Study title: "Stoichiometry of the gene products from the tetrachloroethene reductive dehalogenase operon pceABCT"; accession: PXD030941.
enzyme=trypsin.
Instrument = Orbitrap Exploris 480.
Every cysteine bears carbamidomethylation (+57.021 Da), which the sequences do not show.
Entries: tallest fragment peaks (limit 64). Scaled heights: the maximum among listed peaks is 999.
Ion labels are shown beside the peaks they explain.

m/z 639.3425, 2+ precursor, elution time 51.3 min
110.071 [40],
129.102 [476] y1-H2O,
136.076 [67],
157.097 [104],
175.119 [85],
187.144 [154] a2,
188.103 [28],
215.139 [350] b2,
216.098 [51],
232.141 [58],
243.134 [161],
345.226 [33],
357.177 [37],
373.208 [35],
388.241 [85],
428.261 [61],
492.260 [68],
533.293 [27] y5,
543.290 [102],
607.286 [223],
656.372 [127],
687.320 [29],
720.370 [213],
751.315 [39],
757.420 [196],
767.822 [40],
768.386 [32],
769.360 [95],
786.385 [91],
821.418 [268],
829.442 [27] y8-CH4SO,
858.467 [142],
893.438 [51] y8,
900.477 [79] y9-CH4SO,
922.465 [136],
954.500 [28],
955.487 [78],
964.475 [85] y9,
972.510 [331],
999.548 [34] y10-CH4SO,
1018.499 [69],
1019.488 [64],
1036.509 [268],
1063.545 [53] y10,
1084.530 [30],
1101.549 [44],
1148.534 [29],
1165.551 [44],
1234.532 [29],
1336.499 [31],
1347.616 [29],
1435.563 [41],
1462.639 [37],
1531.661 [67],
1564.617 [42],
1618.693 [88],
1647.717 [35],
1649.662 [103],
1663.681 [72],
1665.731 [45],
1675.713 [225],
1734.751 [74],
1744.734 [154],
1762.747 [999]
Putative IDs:
1. TLVANM[+15.9949]VEGVTK 90%
Modified residues: oxidation on M6
Theoretical neutral mass: 1276.6697 Da
Matched intensity: 19%
Bonds covered: 4 of 11
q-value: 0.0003
Residues the ladder does not order: T1-L2, N5-V7, E8-K12
Another precursor seems to contribute: LENTTIDM[+15.9949]LGR/2 at m/z 639.82, with 175.119 = y1, 232.141 = y2, 243.134 = b2, 345.226 = y3, 357.177 = b3, 492.260 = y4, 607.286 = y5, 720.370 = y6, 821.418 = y7, 922.465 = y8, 1036.509 = y9, 1165.551 = y10